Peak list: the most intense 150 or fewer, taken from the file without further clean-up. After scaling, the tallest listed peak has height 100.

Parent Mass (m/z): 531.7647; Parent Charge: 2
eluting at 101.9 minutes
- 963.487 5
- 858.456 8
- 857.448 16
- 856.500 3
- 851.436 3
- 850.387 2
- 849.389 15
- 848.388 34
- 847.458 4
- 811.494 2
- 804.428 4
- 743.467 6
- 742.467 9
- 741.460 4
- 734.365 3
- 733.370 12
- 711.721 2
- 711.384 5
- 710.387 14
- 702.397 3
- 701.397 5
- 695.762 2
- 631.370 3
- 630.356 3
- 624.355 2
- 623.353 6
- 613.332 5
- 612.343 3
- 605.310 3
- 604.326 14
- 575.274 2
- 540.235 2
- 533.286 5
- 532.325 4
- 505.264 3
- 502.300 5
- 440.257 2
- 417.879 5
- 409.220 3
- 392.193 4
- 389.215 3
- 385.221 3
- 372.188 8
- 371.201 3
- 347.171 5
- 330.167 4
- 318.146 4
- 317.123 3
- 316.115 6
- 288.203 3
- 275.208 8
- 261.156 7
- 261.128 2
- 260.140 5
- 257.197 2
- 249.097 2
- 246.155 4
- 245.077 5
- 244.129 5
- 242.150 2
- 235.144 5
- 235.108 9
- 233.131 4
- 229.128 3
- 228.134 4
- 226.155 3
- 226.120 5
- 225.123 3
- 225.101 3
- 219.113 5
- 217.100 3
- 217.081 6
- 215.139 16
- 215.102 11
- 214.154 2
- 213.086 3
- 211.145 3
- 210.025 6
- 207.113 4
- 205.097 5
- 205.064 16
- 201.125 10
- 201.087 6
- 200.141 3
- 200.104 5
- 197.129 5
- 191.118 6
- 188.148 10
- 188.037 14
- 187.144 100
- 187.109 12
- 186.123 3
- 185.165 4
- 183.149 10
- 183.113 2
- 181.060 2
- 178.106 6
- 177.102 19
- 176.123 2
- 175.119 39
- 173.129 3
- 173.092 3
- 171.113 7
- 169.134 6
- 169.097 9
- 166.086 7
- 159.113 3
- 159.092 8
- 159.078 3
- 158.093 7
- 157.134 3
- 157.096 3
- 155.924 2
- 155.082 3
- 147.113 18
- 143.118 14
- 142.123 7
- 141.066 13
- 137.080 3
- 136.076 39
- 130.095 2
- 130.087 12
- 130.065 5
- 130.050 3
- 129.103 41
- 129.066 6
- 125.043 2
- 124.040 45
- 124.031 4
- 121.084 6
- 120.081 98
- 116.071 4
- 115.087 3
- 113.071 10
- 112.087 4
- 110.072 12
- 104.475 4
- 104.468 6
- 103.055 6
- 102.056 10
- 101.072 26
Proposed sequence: TLDEAMNIR
Est. probability: 99%
Also possible: -
Modified residues: none | Elemental formula: C43H75N13O16S | Monoisotopic mass: 1061.5175 Da | Bonds covered: 5 of 8 | Source protein: Iron-sulfur cluster assembly scaffold protein IscU (iscU, A0ABR4R9N3) | Protein positions: 81-89 | Taxon: Bordetella bronchiseptica | Measured neutral mass: 1061.515 Da
Fragment assignments: 102.056 (imm E); 112.087 (imm R-17); 158.093 (y1-17); 175.119 (y1); 176.123 (y1 isotope); 187.144 (a2); 188.148 (a2 isotope); 197.129 (b2-18); 215.139 (b2); 288.203 (y2); 316.115 (int DEA); 330.167 (b3); 385.221 (y3-17); 604.326 (y5); 733.370 (y6); 848.388 (y7); 849.389 (y7 isotope); 850.387 (y7 2nd isotope)
Likely also present: GM[Oxidation]FSTLYAR, charge 2, m/z 531.26; its peaks: 205.064 (b2); 246.155 (y2); 409.220 (y3); 623.353 (y5); 710.387 (y6); 857.448 (y7)

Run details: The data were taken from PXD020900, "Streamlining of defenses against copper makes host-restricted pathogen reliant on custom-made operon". The analysed material came from Bordetella bronchiseptica. French press lysis; ultracentrifugation into soluble and insoluble fractions; short SDS-PAGE stacking, one gel slice per sample, in-gel trypsin digestion; nanoLC C18 500 mm, 170 min gradient; Q Exactive HCD top-15 DDA. Recorded for this sample: material: cells; medium: Stainer-Scholte medium. For digestion, trypsin was used. Run on Q Exactive.